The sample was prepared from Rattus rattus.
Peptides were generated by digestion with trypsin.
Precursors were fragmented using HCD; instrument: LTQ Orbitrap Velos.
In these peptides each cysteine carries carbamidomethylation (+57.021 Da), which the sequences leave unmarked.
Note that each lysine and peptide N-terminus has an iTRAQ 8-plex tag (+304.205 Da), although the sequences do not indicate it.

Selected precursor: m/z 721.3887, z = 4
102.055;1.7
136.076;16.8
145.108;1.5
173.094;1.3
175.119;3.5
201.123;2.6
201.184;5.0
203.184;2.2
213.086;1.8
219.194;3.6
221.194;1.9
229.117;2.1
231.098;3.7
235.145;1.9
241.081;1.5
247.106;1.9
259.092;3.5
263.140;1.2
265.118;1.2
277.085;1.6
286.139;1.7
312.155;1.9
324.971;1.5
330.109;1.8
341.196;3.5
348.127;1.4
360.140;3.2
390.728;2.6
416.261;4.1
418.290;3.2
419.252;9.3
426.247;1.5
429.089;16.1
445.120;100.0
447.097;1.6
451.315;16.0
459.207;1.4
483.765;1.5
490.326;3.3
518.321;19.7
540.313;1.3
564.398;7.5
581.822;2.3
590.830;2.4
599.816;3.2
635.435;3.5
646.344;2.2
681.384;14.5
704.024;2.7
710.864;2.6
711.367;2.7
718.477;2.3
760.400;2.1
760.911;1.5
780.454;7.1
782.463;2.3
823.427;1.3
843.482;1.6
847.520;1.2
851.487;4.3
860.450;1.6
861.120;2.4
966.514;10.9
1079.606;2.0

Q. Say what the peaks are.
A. 102.055 = imm E; 136.076 = imm Y; 286.139 = internal VAD; 360.140 = internal TEE; 419.252 = b1; 451.315 = y1; 459.207 = internal DLTE; 490.326 = a2; 518.321 = b2; 564.398 = y2; 635.435 = y3; 681.384 = b3; 718.477 = y4-CH4SO; 780.454 = b4; 782.463 = y4; 847.520 = y5-CH4SO; 851.487 = b5; 966.514 = b6; 1079.606 = b7

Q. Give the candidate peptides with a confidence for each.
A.
#1 NVYVADLTEEVVYTAEM(+15.99)ALK (99%)

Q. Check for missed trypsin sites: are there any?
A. There are none.

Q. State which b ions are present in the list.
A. b1, b2, b3, b4, b5, b6 and b7.

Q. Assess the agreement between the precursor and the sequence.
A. The calculated m/z is 721.3884, so the error is +0.4 ppm.